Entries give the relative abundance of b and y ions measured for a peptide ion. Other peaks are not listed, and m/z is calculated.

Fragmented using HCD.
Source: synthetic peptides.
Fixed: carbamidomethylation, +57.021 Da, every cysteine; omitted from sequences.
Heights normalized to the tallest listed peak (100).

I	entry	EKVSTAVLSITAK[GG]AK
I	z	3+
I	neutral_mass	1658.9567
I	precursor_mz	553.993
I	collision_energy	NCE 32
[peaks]
1) 147.113(4) [y1]
2) 218.150(7) [y2]
3) 258.145(4) [b2]
4) 316.690(4) [y5 2+]
5) 357.213(5) [b3]
6) 358.203(3) [b7 2+]
7) 373.232(2) [y6 2+]
8) 414.745(1) [b8 2+]
9) 444.245(1) [b4]
10) 458.261(7) [b9 2+]
11) 460.288(24) [y3]
12) 473.290(2) [y8 2+]
13) 531.325(37) [y4]
14) 545.293(2) [b5]
15) 616.330(20) [b6]
16) 632.373(100) [y5]
17) 715.398(33) [b7]
18) 745.457(26) [y6]
19) 828.483(8) [b8]
20) 832.489(50) [y7]
21) 915.515(8) [b9]
22) 945.573(12) [y8]

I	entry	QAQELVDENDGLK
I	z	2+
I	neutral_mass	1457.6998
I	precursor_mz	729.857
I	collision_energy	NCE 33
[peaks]
1) 147.113(26) [y1]
2) 200.103(34) [b2]
3) 260.197(7) [y2]
4) 317.218(51) [y3]
5) 328.162(19) [b3]
6) 432.245(19) [y4]
7) 457.204(9) [b4]
8) 546.288(22) [y5]
9) 570.288(2) [b5]
10) 675.331(37) [y6]
11) 790.358(100) [y7]
12) 889.426(95) [y8]
13) 1002.510(56) [y9]
14) 1131.553(41) [y10]
15) 1259.611(18) [y11]
16) 1330.649(7) [y12]

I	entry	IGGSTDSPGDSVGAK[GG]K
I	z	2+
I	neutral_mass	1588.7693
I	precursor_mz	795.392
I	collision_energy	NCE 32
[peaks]
1) 147.113(3) [y1]
2) 171.113(6) [b2]
3) 228.134(7) [b3]
4) 315.166(6) [b4]
5) 389.251(23) [y2]
6) 460.288(10) [y3]
7) 486.759(7) [y9 2+]
8) 517.309(34) [y4]
9) 530.275(4) [y10 2+]
10) 531.241(6) [b6]
11) 616.378(8) [y5]
12) 618.273(3) [b7]
13) 638.312(1) [y12 2+]
14) 681.828(3) [y13 2+]
15) 703.410(21) [y6]
16) 710.339(2) [y14 2+]
17) 715.326(1) [b8]
18) 738.850(6) [y15 2+]
19) 818.437(6) [y7]
20) 875.458(14) [y8]
21) 887.374(3) [b10]
22) 972.511(100) [y9]
23) 974.406(2) [b11]
24) 1059.543(31) [y10]
25) 1174.570(16) [y11]
26) 1275.618(9) [y12]
27) 1362.650(2) [y13]
28) 1476.693(4) [y15]

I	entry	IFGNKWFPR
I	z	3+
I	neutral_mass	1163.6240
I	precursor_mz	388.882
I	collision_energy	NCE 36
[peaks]
1) 175.119(67) [y1]
2) 261.160(1) [b2]
3) 272.172(44) [y2]
4) 318.181(5) [b3]
5) 367.211(2) [y5 2+]
6) 419.240(60) [y3]
7) 447.237(2) [b7 2+]
8) 526.277(1) [y8 2+]
9) 605.319(100) [y4]
10) 733.414(19) [y5]
11) 847.457(6) [y6]
12) 904.479(12) [y7]

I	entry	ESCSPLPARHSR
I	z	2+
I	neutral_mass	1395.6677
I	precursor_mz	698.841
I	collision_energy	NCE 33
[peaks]
1) 175.119(57) [y1]
2) 262.151(14) [y2]
3) 362.204(19) [y6 2+]
4) 377.113(16) [b3]
5) 399.210(30) [y3]
6) 464.145(12) [b4]
7) 467.272(38) [y8 2+]
8) 510.789(17) [y9 2+]
9) 590.804(15) [y10 2+]
10) 634.320(100) [y11 2+]
11) 723.401(18) [y6]
12) 933.538(12) [y8]
13) 998.472(11) [b9]
14) 1222.563(30) [b11]

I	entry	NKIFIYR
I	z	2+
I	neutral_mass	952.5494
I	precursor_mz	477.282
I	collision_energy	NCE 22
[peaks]
1) 175.119(4) [y1]
2) 243.145(36) [b2]
3) 338.182(4) [y2]
4) 356.229(38) [b3]
5) 420.261(15) [y6 2+]
6) 451.266(11) [y3]
7) 503.298(3) [b4]
8) 598.335(91) [y4]
9) 616.382(1) [b5]
10) 711.419(100) [y5]
11) 779.445(1) [b6]

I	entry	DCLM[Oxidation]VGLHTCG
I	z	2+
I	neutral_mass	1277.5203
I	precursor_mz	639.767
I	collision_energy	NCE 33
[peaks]
1) 236.070(16) [y2]
2) 276.065(100) [b2]
3) 337.118(14) [y3]
4) 389.149(45) [b3]
5) 445.697(2) [y8 2+]
6) 474.177(41) [y4]
7) 502.239(5) [y9 2+]
8) 536.184(24) [b4]
9) 582.254(2) [y10 2+]
10) 587.261(7) [y5]
11) 635.253(2) [b5]
12) 644.282(49) [y6]
13) 743.350(35) [y7]
14) 890.386(26) [y8]
15) 1003.470(13) [y9]

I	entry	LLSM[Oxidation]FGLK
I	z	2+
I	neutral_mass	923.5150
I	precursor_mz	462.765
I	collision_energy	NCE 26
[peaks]
1) 147.113(4) [y1]
2) 227.175(21) [b2]
3) 317.218(3) [y3]
4) 349.681(2) [y6 2+]
5) 406.223(3) [y7 2+]
6) 464.287(5) [y4]
7) 611.322(4) [y5]
8) 698.354(100) [y6]
9) 811.438(22) [y7]